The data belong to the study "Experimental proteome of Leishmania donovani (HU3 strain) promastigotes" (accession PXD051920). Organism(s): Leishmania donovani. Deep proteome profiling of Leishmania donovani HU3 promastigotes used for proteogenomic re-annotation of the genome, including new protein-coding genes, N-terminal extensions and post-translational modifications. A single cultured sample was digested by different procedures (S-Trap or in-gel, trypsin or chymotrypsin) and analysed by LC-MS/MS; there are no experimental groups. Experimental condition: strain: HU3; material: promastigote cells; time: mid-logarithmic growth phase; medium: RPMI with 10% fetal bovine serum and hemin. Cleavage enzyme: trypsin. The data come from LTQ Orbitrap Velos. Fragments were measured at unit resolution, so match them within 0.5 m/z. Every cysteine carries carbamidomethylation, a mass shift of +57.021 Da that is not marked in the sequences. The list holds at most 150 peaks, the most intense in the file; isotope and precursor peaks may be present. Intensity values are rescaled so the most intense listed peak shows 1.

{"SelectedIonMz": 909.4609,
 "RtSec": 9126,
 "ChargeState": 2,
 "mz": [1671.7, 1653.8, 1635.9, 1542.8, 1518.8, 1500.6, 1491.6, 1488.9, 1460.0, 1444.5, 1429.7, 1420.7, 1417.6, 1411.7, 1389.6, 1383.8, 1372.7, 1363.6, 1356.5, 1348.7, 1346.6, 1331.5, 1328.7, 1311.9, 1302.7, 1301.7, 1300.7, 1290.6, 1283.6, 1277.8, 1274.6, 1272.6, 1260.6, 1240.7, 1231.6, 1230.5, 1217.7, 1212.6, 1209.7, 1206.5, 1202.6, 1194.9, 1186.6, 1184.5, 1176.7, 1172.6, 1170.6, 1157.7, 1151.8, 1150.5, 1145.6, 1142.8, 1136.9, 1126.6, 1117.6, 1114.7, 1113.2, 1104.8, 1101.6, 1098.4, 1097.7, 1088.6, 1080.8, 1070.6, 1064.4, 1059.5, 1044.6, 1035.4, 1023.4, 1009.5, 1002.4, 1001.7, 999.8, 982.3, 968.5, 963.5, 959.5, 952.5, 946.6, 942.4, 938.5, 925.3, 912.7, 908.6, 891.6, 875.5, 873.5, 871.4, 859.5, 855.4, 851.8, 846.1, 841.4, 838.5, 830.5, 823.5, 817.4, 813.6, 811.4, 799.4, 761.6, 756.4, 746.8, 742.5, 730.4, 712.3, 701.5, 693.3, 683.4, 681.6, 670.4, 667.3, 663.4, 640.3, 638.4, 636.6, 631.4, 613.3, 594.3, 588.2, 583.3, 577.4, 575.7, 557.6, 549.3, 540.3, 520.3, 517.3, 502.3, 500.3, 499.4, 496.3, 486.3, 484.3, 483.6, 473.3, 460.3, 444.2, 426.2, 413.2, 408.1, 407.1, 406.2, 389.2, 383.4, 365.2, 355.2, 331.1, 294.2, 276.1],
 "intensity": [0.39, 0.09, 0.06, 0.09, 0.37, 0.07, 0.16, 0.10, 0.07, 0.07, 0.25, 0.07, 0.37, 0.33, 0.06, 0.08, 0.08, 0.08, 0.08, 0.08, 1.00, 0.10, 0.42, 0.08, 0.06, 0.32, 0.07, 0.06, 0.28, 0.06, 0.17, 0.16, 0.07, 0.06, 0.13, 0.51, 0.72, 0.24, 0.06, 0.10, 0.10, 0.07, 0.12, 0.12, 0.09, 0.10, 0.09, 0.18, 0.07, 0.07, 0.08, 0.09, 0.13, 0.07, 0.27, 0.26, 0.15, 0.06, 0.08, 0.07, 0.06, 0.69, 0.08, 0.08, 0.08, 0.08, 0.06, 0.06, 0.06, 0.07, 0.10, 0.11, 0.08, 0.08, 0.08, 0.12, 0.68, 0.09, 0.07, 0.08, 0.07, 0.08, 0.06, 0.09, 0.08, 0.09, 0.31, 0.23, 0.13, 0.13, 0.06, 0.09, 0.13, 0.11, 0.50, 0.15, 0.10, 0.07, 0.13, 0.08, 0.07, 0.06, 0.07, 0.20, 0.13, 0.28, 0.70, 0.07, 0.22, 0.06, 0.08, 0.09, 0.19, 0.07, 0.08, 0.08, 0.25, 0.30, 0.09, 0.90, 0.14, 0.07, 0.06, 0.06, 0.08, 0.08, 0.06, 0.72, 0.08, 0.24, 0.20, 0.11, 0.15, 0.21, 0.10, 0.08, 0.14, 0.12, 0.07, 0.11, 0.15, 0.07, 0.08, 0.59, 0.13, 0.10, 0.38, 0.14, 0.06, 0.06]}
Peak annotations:
y2: 276.1
y3: 389.2
a5: 444.2
y4-NH3: 500.3
y4: 517.3
b6-H2O: 583.3
y5: 588.2
y6-H2O: 683.4
y6: 701.5
b7-H2O: 712.3
b7: 730.4
y7: 830.5
b8-H2O: 841.4
b8: 859.5
y8: 959.5
y9-H2O: 1070.6
y9: 1088.6
b10: 1117.6
b11-H2O: 1212.6
y10: 1217.7
b11: 1230.5
b11 isotope: 1231.6
b12-H2O: 1283.6
b12: 1301.7
b12 isotope: 1302.7
y11: 1346.6
b13-H2O: 1411.7
y12: 1417.6
b13: 1429.7
y13: 1518.8
b14: 1542.8
b15-H2O: 1653.8
b15: 1671.7
Interpretation: VSLTAEEEEELAQLEK
P(correct): 0.99
Modified residues: none | Elemental formula: C77H128N18O32 | Calculated monoisotopic mass: 1816.8942 Da | Matched intensity: 49% | Backbone bonds with an ion: 13 of 15 | Neutral mass: 1816.907 Da | Order not fixed by the main ion series: V1-L3